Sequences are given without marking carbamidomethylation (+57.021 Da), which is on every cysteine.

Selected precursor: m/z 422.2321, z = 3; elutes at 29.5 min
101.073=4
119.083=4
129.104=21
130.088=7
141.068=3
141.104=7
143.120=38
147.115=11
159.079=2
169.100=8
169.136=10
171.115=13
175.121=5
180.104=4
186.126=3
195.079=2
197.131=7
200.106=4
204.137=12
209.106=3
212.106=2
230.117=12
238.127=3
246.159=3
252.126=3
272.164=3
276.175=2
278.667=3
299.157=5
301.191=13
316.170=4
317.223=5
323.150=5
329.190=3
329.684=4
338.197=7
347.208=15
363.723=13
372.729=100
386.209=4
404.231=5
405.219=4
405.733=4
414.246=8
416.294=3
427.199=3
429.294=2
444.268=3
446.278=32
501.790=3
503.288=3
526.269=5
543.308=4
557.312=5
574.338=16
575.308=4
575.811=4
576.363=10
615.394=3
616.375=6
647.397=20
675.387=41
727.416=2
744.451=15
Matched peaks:
- y1, 147.115
- y4, 503.288
- y5, 616.375
- b2, 209.106
- b3, 323.150
- y1-H2O, 129.104
- y1-NH3, 130.088
- y3-H2O, 386.209
- y6-NH3, 727.416
- b5-H2O(2+), 252.126
- immonium Q, 101.073
Matches:
* AHNPTQLVEQK (probable)
Mods: none | Calculated monoisotopic mass: 1263.6571 Da | Precursor mass error: +13.7 ppm | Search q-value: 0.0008 | Species: Carnobacterium divergens | Measured neutral mass: 1263.674 Da

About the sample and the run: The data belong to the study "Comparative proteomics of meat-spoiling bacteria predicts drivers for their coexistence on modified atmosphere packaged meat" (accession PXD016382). Recorded for this sample: material: bacterial cells; medium: meat simulation medium; time: exponential growth phase. The proteins underwent trypsin digestion. Instrument: Q Exactive HF-X; fragmentation: HCD.